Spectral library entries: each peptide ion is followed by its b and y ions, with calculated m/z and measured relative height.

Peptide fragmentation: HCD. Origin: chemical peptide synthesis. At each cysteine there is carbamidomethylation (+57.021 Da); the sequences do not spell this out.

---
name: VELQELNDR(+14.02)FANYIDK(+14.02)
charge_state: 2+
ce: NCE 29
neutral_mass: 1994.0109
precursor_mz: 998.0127
mz_array: [161.1284,229.1183,276.1554,342.2024,389.2395,470.2609,527.7877,552.3028,599.3035,666.3457,698.8646,712.3876,722.3650,737.3828,763.3859,803.8966,827.4152,883.9572,884.4512,941.4575,948.4785,1054.5680,1111.5742,1283.6378,1329.6797,1396.7219,1443.7227,1606.7860,1719.8701]
intensity_array: [77,35,56,14,28,9,11,25,13,15,23,3,17,11,8,15,15,80,100,15,15,44,5,5,8,5,12,13,11]
annotation: ["y1","b2","y2","b3","y3","b4","y8++","y4","b5","y5","y11++","b6","b12++","y6","y12++","b13++","y13++","y14++","y7","b8","y15++","y8","b9","y10","b11","y11","b12","b13","b14"]

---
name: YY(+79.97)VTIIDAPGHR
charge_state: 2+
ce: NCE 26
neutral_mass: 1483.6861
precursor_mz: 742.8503
mz_array: [175.1190,369.1993,407.1003,466.2521,506.1687,537.2892,539.8038,607.2164,652.3162,661.3187,720.3004,765.4002,833.3845,878.4843,948.4114,979.5320,1019.4485,1078.6003,1310.5817,1321.6300]
intensity_array: [6,2,53,37,42,42,7,34,60,4,25,100,7,31,5,47,3,24,2,2]
annotation: ["y1","y3","b2","y4","b3","y5","y10++","b4","y6","y11++","b5","y7","b6","y8","b7","y9","b8","y10","b11","y11"]

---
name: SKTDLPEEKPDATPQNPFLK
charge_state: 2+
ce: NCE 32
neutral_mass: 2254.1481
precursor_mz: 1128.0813
mz_array: [147.1128,216.1343,260.1969,317.1819,407.2653,432.2089,504.3181,545.2930,618.3610,642.3457,678.3695,771.3883,843.4723,855.9385,876.4260,900.4309,912.4805,924.9523,944.5200,969.9940,998.4866,1015.5571,1020.5178,1028.5259,1055.0286,1084.5653,1125.5786,1130.5841,1227.6368,1240.6056,1311.6427,1355.7318,1412.6903,1484.7744,1613.8170,1637.8018,1710.8698,1751.8446,1823.9537]
intensity_array: [4,23,13,6,5,42,87,72,21,5,3,10,76,26,10,24,27,6,17,6,14,32,16,45,9,4,3,8,100,16,7,19,21,10,6,3,70,14,4]
annotation: ["y1","b2","y2","b3","y3","b4","y4","b5","y5","b6","y12++","b7","y7","y15++","b16++","b8","y16++","b17++","y8","y17++","b18++","y9","y18++","b9","b19++","y19++","b10","y10","y11","b11","b12","y12","b13","y13","y14","b15","y15","b16","y16"]

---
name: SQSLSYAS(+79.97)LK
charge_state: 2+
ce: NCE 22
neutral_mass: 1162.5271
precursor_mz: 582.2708
mz_array: [147.1128,216.0979,260.1969,303.1299,416.2140,427.1952,498.2323,503.2460,538.7548,661.2957,666.3093,748.3277,861.4117,948.4438]
intensity_array: [4,71,2,14,4,5,4,3,2,8,1,34,18,100]
annotation: ["y1","b2","y2","b3","b4","y3","y4","b5","y9++","y5","b6","y6","y7","y8"]